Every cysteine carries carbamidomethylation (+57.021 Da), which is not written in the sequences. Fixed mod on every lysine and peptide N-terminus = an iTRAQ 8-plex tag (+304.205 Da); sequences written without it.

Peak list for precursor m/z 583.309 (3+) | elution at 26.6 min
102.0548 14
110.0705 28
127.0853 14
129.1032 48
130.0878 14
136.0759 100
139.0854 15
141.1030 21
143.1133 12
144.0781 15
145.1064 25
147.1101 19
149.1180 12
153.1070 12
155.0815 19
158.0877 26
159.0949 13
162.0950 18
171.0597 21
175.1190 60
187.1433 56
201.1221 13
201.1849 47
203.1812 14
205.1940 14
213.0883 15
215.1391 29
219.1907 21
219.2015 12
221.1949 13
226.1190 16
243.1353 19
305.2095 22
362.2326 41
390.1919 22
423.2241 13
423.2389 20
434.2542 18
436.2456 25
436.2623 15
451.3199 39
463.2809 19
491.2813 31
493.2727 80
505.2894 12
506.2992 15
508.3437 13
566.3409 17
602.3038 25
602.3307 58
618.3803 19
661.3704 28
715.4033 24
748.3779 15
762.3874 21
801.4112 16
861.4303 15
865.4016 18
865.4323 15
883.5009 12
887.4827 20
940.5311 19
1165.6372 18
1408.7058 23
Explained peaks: y1 +R 175.12, y6 602.33, y7 +L 715.40, y9 +PA 883.50, y10 +G 940.53, b1 +M 436.25, b2 +G 493.27, b4 +PA 661.37, b6 +M(ox)G 865.43, int GPA 226.12, imm(E) 102.05
Proposed peptide: MGPAM(ox)GPALGAGIER [near certain, 99%]
Modified residues: oxidation on M5
Formula: C67[13C]7H126N21[15N]O22S2
Calculated monoisotopic mass: 1746.9064 Da
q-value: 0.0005
Species: Felis catus
Precursor neutral mass: 1746.905 Da
Residues the ladder does not order: P3-A4, P7-A8, G10-E14

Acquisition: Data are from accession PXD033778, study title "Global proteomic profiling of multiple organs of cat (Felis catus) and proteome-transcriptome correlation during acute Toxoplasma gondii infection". Derived from Felis catus. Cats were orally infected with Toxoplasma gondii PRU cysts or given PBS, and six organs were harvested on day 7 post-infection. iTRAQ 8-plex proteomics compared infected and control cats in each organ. The sample: time: 7 days post-infection. Protease for the digest: trypsin. The experiment used TripleTOF 5600 as its mass spectrometer.